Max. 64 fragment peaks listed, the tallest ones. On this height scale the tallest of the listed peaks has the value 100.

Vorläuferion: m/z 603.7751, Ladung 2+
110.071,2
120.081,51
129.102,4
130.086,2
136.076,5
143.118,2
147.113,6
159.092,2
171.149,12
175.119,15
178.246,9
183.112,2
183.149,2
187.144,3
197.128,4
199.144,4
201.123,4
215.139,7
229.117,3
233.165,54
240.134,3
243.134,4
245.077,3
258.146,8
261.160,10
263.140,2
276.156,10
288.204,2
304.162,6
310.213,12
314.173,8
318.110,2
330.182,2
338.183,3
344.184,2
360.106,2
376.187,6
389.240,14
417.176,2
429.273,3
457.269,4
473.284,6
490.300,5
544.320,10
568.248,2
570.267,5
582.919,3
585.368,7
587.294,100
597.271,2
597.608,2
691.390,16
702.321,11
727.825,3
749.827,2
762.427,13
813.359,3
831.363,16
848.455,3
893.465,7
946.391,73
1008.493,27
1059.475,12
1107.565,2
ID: FLDEDPWER (prob. 99%)
Modifications: none
Mass error: +0.3 ppm
Share of listed intensity explained: 60%
Bond coverage: 7 of 8
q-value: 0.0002
Precursor neutral mass: 1205.536 Da
Labelled peaks:
y4: 587.29
y7: 946.39
a2: 233.17
F immonium: 120.08
y6: 831.36
y1: 175.12
y8: 1059.48
y5: 702.32
b2: 261.16
y2: 304.16
b3: 376.19
y4-NH3: 570.27
int. LD-CO: 201.12
y6-H2O: 813.36
int. DE: 245.08
int. LD: 229.12
W immonium: 159.09
int. DED: 360.11
Apparently also in the isolation window: VVDMAFAGGLAR, 2+, precursor 603.82. Ions: b2 199.14, b3 314.17, y5 473.28, y6 544.32, y7 691.39, y8 762.43, y9 893.47, y10 1008.49, y11 1107.57

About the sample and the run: Taxon: Moorella thermoacetica ATCC 39073. Experimental condition: strain: ATCC 39073. enzyme=trypsin. Run on Orbitrap Fusion Lumos, fragmented with HCD.